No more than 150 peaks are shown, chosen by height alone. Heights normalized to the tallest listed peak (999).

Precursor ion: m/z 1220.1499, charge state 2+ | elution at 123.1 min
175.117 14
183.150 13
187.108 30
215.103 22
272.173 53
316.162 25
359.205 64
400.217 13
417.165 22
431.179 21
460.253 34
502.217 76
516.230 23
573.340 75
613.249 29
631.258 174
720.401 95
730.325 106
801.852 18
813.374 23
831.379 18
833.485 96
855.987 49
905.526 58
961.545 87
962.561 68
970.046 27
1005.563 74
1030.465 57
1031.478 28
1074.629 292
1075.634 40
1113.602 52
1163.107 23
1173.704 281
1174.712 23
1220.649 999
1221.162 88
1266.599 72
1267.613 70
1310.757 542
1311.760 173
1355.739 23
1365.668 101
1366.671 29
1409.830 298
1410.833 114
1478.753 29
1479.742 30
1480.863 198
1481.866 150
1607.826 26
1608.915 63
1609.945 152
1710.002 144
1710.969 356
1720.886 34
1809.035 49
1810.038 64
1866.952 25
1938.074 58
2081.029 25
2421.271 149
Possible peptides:
1. DVTDAEVTQAVHVLQLFLTSPR | 0.99
Molecular formula: C108H175N29O35
Monoisotopic mass: 2438.2805 Da
Error: +1.9 ppm
Matched intensity: 63%
Protein match: Coatomer subunit gamma (SMACR_05435, A0A8S8ZPL8)
Location: 296-317
Neutral mass: 2438.285 Da
Annotation: 175.117 y1 | 187.108 a2 | 215.103 b2 | 272.173 y2 | 359.205 y3 | 400.217 int(VTQA) | 417.165 int(TDAE) | 431.179 b4 | 460.253 y4 | 502.217 b5 | 573.340 y5 | 613.249 b6-H2O | 631.258 b6 | 720.401 y6 | 730.325 b7 | 813.374 b8-H2O | 831.379 b8 | 833.485 y7 | 961.545 y8 | 1030.465 b10 | 1074.629 y9 | 1075.634 y9 iso1 | 1173.704 y10 | 1174.712 y10 iso1 | 1266.599 b12 | 1267.613 b12 iso1 | 1310.757 y11 | 1311.760 y11 iso1 | 1365.668 b13 | 1366.671 b13 iso1 | 1409.830 y12 | 1410.833 y12 iso1 | 1478.753 b14 | 1480.863 y13 | 1481.866 y13 iso1 | 1608.915 y14 | 1710.002 y15 | 1809.035 y16 | 1810.038 y16 iso1 | 1866.952 b17 | 1938.074 y17

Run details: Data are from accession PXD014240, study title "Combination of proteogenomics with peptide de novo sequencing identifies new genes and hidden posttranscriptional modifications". The sample comes from Sordaria macrospora. Recorded for this sample: strain: R19027 (wild type); genotype: wild type; genome: PRJNA391581; material: mycelium; time: 7 days; medium: BMM liquid medium; method: trypsin digestion, pH 8. The protease used was trypsin.